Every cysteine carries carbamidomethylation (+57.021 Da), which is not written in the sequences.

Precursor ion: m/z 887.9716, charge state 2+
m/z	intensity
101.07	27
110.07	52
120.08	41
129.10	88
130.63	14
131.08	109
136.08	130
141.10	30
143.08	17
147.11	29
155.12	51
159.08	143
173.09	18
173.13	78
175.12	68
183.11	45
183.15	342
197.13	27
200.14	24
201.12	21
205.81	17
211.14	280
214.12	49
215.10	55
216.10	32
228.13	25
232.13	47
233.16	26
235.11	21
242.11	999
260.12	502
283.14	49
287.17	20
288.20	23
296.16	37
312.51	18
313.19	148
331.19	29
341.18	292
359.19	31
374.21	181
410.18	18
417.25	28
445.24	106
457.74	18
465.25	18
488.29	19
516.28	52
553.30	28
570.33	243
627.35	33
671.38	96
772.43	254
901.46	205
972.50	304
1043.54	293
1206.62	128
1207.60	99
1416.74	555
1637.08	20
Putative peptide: SATVPIYAAETTPANIR, probability 0.99
Mods: none | Explained intensity: 84% | Backbone bonds with an ion: 11 of 16 | Source protein: Major facilitator superfamily (MFS) profile domain-containing protein (DASC09_033070, A0AAV5QMF7) | Position in protein: 243-259 | Neutral mass: 1773.929 Da
What each peak is:
101.07	27	?
110.07	52	?
120.08	41	?
129.10	88	?
130.63	14	?
131.08	109	a(2)
136.08	130	imm(Y)
141.10	30	?
143.08	17	int. AA
147.11	29	?
155.12	51	?
159.08	143	b(2)
173.09	18	int. AT
173.13	78	int. TV-CO
175.12	68	y(1)
183.11	45	int. TV-H2O
183.15	342	int. PI-CO
197.13	27	int. VP
200.14	24	int. NI-CO
201.12	21	int. TV
205.81	17	?
211.14	280	int. PI
214.12	49	?
215.10	55	?
216.10	32	?
228.13	25	int. NI
232.13	47	a(3)
233.16	26	?
235.11	21	int. YA
242.11	999	b(3)-H2O
260.12	502	b(3)
283.14	49	int. PAN
287.17	20	?
288.20	23	y(2)
296.16	37	?
312.51	18	?
313.19	148	?
331.19	29	a(4)
341.18	292	b(4)-H2O
359.19	31	b(4)
374.21	181	int. PIY
410.18	18	?
417.25	28	?
445.24	106	int. PIYA
457.74	18	?
465.25	18	?
488.29	19	?
516.28	52	int. PIYAA
553.30	28	y(5)-NH3
570.33	243	y(5)
627.35	33	?
671.38	96	y(6)
772.43	254	y(7)
901.46	205	y(8)
972.50	304	y(9)
1043.54	293	y(10)
1206.62	128	?
1207.60	99	?
1416.74	555	y(13)
1637.08	20	?

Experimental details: Protease used: trypsin. Instrument for these spectra: Q Exactive. Fragment m/z values are singly charged equivalents where a charge could be assigned, and as recorded otherwise.